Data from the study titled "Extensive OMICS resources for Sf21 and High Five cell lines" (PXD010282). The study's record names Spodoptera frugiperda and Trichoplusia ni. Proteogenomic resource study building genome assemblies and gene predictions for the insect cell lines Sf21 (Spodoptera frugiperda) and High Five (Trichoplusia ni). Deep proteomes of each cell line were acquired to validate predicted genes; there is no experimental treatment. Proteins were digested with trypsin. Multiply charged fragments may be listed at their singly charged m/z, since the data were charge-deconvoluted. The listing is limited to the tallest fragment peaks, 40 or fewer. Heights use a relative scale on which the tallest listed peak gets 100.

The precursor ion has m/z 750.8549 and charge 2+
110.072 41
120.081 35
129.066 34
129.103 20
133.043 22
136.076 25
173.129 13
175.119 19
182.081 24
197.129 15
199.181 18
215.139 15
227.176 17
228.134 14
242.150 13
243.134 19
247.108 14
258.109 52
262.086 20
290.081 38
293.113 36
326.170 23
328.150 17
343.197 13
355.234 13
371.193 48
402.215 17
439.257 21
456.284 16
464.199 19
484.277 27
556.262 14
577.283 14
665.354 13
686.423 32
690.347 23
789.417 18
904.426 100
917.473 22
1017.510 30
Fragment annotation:
  182.081 y1 +Y
  690.347 b6
  789.417 b7 +V
  917.473 b8 +Q
  293.113 y2-H2O
  120.081 imm. F
  133.043 imm. C(cam)
  136.076 imm. Y
Candidates:
* KEDIGFVQIC[Carbamidomethyl]EY (80%)
* anything else (20%)
Precursor neutral mass: 1499.695 Da